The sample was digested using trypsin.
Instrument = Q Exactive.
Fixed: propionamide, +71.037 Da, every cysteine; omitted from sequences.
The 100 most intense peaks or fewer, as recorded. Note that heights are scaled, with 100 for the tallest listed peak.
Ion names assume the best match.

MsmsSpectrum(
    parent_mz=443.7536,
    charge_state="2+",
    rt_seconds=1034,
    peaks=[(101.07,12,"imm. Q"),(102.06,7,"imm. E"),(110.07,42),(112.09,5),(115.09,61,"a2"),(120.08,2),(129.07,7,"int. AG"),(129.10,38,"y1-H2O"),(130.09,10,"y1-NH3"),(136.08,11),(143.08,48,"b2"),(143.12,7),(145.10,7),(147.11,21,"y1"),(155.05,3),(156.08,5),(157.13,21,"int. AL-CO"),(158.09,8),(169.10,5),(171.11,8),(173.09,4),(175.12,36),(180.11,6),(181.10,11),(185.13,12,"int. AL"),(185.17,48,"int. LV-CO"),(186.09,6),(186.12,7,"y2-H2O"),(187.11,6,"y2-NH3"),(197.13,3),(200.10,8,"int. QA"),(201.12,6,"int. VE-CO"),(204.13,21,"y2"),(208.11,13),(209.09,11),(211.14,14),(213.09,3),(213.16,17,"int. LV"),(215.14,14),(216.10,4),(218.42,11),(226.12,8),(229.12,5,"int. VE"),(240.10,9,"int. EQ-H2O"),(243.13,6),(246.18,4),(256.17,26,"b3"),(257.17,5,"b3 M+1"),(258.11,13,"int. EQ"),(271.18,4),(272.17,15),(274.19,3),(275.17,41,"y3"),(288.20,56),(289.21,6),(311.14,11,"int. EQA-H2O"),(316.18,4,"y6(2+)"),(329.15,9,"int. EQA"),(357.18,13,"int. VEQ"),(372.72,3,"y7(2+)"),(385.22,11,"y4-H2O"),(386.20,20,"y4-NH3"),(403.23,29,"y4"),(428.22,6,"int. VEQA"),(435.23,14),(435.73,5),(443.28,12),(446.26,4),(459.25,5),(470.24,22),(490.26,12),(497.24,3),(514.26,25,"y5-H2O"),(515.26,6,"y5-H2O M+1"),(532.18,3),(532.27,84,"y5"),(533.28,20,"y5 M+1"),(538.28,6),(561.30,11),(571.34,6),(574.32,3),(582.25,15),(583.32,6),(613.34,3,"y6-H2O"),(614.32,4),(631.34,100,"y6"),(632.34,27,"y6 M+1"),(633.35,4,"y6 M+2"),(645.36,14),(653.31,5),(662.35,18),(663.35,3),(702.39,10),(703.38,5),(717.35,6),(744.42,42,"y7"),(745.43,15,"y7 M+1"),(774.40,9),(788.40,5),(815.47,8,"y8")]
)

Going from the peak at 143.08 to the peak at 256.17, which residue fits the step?
The residue mass of leucine or isoleucine (L/I) is 113.08, which matches the gap of 113.09.

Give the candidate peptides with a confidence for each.
AALVEQAGK
Reliability: 99%

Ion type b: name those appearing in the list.
b2 and b3.

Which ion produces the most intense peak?
m/z 631.34 represents y6, namely the last 6 residues (VEQAGK), charge 1+.